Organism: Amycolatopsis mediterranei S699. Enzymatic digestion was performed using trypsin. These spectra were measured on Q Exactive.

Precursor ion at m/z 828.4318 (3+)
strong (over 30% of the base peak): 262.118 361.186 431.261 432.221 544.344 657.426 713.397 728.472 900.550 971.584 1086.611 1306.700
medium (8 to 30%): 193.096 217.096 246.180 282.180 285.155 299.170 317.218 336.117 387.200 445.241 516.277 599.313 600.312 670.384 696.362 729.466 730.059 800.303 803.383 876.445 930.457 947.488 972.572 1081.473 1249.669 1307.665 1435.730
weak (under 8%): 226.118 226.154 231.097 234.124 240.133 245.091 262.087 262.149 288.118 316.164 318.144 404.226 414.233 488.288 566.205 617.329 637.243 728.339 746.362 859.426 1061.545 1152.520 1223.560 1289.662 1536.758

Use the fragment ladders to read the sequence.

In neutral form, the 3+ precursor at m/z 828.4318 has a mass of 2482.274 Da.

y series | from C-terminus | start H2O + H+ (19.018):
y2 246.180: +227.162 = a gap that fits K + V (order open)
y3 317.218: +71.038 = A
y4 431.261: +114.043 = N
y5 544.344: +113.083 = L/I
y6 657.426: +113.082 = L/I
y7 728.472: +71.046 = A
y9 900.550: +172.078 = a gap that fits A + T (order open)
y10 971.584: +71.034 = A
y11 1086.611: +115.027 = D
y12 1249.669: +163.058 = Y
y13 1306.700: +57.031 = G
y14 1435.730: +129.030 = E
MH+ exceeds the last y ion by 1047.55, corresponding to a gap, not read here

The b-ion series, read from the N-terminus, with a start of 1.007 (one proton):
b2 262.118: +261.111 = a gap that fits F + N (order open)
b3 361.186: +99.068 = V
b4 432.221: +71.035 = A
b6 600.312: +168.091 = a gap that fits A + P (order open)
b7 713.397: +113.085 = L/I
b8 876.445: +163.048 = Y
b9 947.488: +71.043 = A

The complement of y 1435.730 lies 101.07 from b 947.488: T

That gives [261.111]VA[168.091]LYATEGYDA[172.078]ALLNA[227.162]; these steps do not settle the rest. Leu and Ile weigh the same, so both are written L.

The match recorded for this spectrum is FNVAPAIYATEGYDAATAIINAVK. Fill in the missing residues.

261.111 = FN (calculated 261.111)
168.091 = PA (calculated 168.090)
172.078 = AT (calculated 172.085)
227.162 = VK (calculated 227.163)
The peptide's calculated mass is 2482.274 Da.

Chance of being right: 0.99
Fragment assignments: 262.118 [b2+], 361.186 [b3+], 900.550 [y9+], 1086.611 [y11+], 713.397 [b7+], 657.426 [y6+], 728.472 [y7+], 544.344 [y5+], 432.221 [b4+], 431.261 [y4+], 971.584 [y10+], 1306.700 [y13+], 282.180 [internal PAI], 285.155 [internal NVA], 696.362 [b7-NH3+], 516.277 [internal PAIYA], 1249.669 [y12+], 600.312 [b6+], 876.445 [b8+], 317.218 [y3+], 1435.730 [y14+], 947.488 [b9+], 445.241 [internal PAIY], 336.117 [internal GYD], 246.180 [y2+], 930.457 [b9-NH3+], 299.170 [internal INA], 859.426 [b8-NH3+], 245.091 [b2-NH3+], 404.226 [a4+], 240.133 [internal APA], 231.097 [internal TE], 414.233 [y4-NH3+], 1289.662 [y13-NH3+], 234.124 [a2+], 288.118 [internal TEG], 617.329 [internal PAIYAT]